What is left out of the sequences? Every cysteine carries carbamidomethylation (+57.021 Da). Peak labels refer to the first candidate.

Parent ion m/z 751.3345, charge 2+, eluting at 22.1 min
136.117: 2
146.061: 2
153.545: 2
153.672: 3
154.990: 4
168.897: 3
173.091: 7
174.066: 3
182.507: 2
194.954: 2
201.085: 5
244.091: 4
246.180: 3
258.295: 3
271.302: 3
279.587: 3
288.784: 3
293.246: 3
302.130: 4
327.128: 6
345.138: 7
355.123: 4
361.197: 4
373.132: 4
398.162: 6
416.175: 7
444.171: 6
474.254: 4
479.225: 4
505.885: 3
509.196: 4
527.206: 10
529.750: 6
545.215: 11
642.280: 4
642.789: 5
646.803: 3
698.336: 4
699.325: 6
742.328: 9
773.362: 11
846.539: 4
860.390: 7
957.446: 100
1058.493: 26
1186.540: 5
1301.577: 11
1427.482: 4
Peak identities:
173.09 a2
201.09 b2
244.09 internal-DGA
345.14 a4
355.12 b4-H2O
373.13 b4
416.18 a5
444.17 b5
474.25 y4
479.23 y9++
527.21 b6-H2O
529.75 y10++
545.22 b6
742.33 precursor-H2O++
773.36 y7
860.39 y8
957.45 y9
1058.49 y10
1186.54 y12
1301.58 y13
Matches:
  AEDGATPSPSN(+0.98)ETPK (confidence 0.95)
Molecular formula: C61H96N16O28
Intensity explained: 72%
Organism: Homo sapiens

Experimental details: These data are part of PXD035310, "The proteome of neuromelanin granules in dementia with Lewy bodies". Sample origin: Homo sapiens. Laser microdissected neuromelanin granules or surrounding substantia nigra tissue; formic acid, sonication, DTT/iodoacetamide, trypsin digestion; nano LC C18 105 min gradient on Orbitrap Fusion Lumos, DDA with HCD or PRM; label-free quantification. Peptides were generated by digestion with trypsin. Note that the data were acquired on Orbitrap Fusion Lumos with HCD fragmentation.